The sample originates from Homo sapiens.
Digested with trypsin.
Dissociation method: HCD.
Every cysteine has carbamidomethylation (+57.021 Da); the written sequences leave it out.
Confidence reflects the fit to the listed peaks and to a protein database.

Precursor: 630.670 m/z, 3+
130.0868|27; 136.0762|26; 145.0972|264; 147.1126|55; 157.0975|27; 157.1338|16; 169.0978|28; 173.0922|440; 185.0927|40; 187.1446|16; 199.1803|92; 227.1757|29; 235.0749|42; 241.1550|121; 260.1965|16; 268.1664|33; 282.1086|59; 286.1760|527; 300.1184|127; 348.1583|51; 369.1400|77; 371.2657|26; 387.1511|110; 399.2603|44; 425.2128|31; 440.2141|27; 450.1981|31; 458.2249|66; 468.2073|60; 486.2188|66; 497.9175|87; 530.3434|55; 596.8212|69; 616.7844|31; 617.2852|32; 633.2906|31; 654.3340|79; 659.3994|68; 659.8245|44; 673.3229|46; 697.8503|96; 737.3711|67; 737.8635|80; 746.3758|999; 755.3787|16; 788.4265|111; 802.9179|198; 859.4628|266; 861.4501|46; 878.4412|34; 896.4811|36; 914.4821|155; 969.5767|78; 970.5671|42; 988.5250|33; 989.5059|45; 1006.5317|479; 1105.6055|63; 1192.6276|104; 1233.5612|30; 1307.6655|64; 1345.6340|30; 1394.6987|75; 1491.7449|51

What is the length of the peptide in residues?
A total of 17 residues.

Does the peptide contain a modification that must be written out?
None to report.

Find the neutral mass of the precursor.
It is 1888.988 Da, since (m/z − 1.00728) × 3 gives that value.

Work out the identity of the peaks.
[(130.0868, "y1-NH3"), (145.0972, "a2"), (147.1126, "y1"), (157.0975, "internal PS-CO"), (173.0922, "b2"), (185.0927, "internal PS"), (199.1803, "internal LL-CO"), (227.1757, "internal LL"), (260.1965, "y2"), (268.1664, "b3-H2O"), (282.1086, "internal PSD-H2O"), (286.1760, "b3"), (300.1184, "internal PSD"), (348.1583, "internal FAE"), (371.2657, "a4"), (387.1511, "internal PSDS"), (399.2603, "b4"), (486.2188, "internal PSDSV"), (530.3434, "y4"), (596.8212, "y10++"), (633.2906, "internal PSDSVF"), (654.3340, "y11++"), (697.8503, "y12++"), (737.3711, "y13-H2O++"), (737.8635, "y13-NH3++"), (746.3758, "y13++"), (788.4265, "y6"), (802.9179, "y14++"), (859.4628, "y7"), (988.5250, "y8-H2O"), (989.5059, "y8-NH3"), (1006.5317, "y8"), (1105.6055, "y9"), (1192.6276, "y10"), (1307.6655, "y11"), (1394.6987, "y12"), (1491.7449, "y13")]

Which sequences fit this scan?
TALLPSDSVFAEERNLK (confidence 99%)

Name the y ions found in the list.
y1, y2, y4, y6, y7, y8, y9, y10, y11, y12, y13 and y14.

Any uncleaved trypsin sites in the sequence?
The sequence shows 1: after R14.